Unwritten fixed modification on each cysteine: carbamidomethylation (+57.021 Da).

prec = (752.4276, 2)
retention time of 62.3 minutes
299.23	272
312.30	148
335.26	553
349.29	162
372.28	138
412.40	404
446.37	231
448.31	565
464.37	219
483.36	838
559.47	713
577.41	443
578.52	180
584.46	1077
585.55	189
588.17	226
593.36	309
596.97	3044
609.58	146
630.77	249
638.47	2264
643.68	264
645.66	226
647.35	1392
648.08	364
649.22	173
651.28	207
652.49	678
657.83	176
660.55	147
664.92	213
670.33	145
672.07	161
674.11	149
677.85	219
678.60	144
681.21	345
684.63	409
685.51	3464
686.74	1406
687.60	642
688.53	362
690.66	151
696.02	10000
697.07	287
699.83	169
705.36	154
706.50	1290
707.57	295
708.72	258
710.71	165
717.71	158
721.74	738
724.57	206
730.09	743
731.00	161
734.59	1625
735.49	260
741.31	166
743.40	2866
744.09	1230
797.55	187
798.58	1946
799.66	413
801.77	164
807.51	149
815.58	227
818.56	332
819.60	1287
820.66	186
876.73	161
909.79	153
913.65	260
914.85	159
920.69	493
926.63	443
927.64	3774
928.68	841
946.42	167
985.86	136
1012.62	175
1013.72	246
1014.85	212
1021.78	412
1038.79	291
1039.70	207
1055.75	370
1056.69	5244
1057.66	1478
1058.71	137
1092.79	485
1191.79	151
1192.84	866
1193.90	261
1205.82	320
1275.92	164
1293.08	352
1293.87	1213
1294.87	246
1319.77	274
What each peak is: 299.23 -> y2 | 412.40 -> y3 | 448.31 -> b4 | 464.37 -> y8²⁺ | 483.36 -> y4 | 559.47 -> b5-H2O | 577.41 -> b5 | 578.52 -> b5 13C | 584.46 -> y5 | 585.55 -> y5 13C | 596.97 -> y10²⁺ | 638.47 -> y11-H2O²⁺ | 647.35 -> y11²⁺ | 685.51 -> y6 | 696.02 -> y12²⁺ | 706.50 -> b6 | 707.57 -> b6 13C | 743.40 -> parent-H2O²⁺ | 798.58 -> y7 | 799.66 -> y7 13C | 819.60 -> b7 | 820.66 -> b7 13C | 920.69 -> b8 | 927.64 -> y8 | 928.68 -> y8 13C | 1021.78 -> b9 | 1056.69 -> y9 | 1057.66 -> y9 13C | 1092.79 -> b10 | 1192.84 -> y10 | 1193.90 -> y10 13C | 1205.82 -> b11 | 1293.87 -> y11 | 1294.87 -> y11 13C | 1319.77 -> b12
Sequence: IPTK(+8.01)EEITTAINR(+10.01)
P(correct): 99%
Modifications: a heavy SILAC label on K4 and a heavy SILAC label on R13
Molecular formula: C52[13C]12H112N12[15N]6O22
Calculated monoisotopic mass: 1502.8423 Da
Mass error: -1.1 ppm
Cleavages seen: 12 of 12
Organism: Staphylococcus aureus
Residues whose order the peaks leave open: none

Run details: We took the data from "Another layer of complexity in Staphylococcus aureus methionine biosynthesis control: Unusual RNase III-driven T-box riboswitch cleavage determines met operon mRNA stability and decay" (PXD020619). The analysed material came from Staphylococcus aureus subsp. aureus str. Newman. Digestion protease: trypsin. The fragmentation method was CID. Low-resolution MS/MS; allow 0.5 m/z on fragment masses.